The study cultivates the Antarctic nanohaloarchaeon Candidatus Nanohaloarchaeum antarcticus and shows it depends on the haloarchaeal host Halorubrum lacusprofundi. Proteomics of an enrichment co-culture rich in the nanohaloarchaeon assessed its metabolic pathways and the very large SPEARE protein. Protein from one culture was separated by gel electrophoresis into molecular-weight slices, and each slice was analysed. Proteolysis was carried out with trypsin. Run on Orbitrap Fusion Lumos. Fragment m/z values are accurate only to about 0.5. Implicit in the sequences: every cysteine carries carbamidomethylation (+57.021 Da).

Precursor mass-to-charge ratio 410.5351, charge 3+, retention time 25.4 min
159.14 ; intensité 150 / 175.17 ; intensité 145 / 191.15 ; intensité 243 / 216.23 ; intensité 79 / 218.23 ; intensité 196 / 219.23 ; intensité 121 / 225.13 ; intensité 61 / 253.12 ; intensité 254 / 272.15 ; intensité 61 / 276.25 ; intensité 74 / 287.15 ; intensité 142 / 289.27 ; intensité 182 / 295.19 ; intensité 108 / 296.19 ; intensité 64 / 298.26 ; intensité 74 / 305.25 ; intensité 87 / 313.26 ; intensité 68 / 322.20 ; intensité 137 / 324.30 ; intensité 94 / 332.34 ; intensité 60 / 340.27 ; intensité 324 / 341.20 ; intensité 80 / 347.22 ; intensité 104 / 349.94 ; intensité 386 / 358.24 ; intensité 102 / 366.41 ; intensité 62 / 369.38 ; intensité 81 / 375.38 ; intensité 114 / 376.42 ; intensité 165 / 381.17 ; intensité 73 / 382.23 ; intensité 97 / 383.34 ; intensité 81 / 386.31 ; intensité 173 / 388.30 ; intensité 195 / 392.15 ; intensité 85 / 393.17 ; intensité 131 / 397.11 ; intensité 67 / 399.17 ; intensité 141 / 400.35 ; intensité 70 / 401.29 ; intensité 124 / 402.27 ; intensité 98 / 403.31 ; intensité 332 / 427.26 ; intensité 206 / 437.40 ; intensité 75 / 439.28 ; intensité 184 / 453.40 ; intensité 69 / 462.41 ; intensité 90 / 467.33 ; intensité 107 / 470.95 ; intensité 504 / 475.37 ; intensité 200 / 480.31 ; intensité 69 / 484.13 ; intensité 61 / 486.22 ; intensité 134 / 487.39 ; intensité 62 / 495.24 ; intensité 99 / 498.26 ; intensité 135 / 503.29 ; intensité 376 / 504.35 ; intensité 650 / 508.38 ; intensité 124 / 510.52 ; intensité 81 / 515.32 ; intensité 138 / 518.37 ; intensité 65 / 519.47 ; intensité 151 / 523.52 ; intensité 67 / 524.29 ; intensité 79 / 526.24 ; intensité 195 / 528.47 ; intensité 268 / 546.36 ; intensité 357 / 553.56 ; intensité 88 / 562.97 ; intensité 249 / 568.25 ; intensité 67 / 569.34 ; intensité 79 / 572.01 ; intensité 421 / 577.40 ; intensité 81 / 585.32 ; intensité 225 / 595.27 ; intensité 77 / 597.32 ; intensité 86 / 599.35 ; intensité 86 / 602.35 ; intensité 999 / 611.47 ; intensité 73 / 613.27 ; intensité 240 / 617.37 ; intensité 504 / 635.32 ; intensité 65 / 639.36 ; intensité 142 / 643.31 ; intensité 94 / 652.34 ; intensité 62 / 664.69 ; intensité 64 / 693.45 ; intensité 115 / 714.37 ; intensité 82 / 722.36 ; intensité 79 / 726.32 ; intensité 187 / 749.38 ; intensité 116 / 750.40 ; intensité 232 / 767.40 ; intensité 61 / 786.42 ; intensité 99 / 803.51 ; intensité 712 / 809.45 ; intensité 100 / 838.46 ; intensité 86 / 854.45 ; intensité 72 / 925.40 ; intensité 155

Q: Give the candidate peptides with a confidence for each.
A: SSDHWLTNAAK
P(correct): 0.95

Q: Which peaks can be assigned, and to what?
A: 159.14 (imm. W), 175.17 (b2), 218.23 (y2), 289.27 (y3), 386.31 (y4-NH3), 403.31 (y4), 427.26 (b4), 470.95 (y8++), 504.35 (y5), 528.47 (y9++), 572.01 (y10++), 595.27 (b5-H2O), 613.27 (b5), 617.37 (y6), 726.32 (b6), 803.51 (y7), 809.45 (b7-H2O)

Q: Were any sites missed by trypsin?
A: There are none.

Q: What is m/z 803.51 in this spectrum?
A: The peak at m/z 803.51 is y7: the last 7 residues (WLTNAAK), charge 1+.